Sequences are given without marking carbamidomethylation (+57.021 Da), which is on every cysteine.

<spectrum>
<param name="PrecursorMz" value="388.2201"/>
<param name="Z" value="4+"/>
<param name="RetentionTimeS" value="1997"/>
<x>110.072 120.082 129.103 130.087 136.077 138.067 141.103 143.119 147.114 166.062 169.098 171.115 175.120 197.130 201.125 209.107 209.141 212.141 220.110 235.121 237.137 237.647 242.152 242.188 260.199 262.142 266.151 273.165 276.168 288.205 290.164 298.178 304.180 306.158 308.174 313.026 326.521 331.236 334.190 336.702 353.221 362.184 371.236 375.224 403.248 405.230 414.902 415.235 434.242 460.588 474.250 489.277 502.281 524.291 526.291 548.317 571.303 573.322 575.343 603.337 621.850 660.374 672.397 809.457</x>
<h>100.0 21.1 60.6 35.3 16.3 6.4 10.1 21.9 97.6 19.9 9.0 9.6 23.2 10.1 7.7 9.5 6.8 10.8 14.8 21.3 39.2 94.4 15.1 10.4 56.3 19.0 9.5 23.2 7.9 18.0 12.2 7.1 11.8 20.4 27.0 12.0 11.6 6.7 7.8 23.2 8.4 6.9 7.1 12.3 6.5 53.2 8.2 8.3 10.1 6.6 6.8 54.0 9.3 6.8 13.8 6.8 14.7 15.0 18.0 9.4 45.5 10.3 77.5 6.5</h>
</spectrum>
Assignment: AVHPPAPAHPSLLDK
Confidence in the match: 99%
Also possible: n/a
Calculated monoisotopic mass: 1548.8413 Da; Matched intensity: 67%; From protein: IQ domain-containing protein N (IQCN, Q9H0B3); Location: 32-46; Observed mass: 1548.851 Da; Residues the ladder does not order: A1-V2, P7-A8, S11-L12
Annotation: 147.114 (y1+); 262.142 (y2+); 375.224 (y3+); 575.343 (y5+); 672.397 (y6+); 336.702 (y6++); 809.457 (y7+); 489.277 (y9++); 326.521 (y9+++); 621.850 (y12++); 414.902 (y12+++); 460.588 (y13+++); 171.115 (b2+); 308.174 (b3+); 405.230 (b4+); 502.281 (b5+); 573.322 (b6+); 129.103 (y1-H2O+); 130.087 (y1-NH3+); 290.164 (b3-H2O+); 143.119 (a2+); 141.103 (int. PA-CO); 169.098 (int. PA); 201.125 (int. SL); 209.141 (int. VH-CO); 235.121 (int. HP); 237.137 (int. VH); 266.151 (int. PPA); 298.178 (int. PSL); 306.158 (int. PAH); 334.190 (int. VHP); 434.242 (int. PPAPA); 474.250 (int. PAPAH); 526.291 (int. PSLLD); 571.303 (int. PPAPAH); 110.072 (Imm-H); 415.235 (y12+++ 13C)

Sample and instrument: Sample: Homo sapiens. Note that fragmentation was by HCD.